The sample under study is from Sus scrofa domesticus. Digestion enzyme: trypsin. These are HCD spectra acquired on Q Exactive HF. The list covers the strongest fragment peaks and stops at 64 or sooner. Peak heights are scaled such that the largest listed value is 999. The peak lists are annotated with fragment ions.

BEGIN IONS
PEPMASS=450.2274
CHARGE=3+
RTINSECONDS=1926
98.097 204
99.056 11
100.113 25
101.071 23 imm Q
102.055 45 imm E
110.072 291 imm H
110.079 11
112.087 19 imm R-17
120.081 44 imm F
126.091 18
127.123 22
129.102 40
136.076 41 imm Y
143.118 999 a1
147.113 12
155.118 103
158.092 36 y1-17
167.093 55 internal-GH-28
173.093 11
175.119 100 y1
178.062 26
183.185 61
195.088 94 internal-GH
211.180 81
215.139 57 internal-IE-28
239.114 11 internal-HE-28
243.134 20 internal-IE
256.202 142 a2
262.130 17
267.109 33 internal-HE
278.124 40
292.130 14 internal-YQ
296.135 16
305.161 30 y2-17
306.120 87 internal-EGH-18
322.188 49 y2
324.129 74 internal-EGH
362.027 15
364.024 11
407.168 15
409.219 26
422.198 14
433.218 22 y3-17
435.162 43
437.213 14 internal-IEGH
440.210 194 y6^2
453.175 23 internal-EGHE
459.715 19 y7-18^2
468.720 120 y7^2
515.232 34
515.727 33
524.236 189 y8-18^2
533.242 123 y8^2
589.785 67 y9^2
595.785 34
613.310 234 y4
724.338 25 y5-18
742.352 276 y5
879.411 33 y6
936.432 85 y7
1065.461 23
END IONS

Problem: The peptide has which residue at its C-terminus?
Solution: Arginine (R)

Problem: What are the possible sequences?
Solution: [Carbamidomethyl]-LIEGHEYQFR (prob. 90%)

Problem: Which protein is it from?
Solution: Titin (A0A480SN35), residues 14227 to 14236 (other genes whose proteins hold it: 19).

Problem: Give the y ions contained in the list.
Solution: y1, y2, y4, y5, y6, y7, y8 and y9.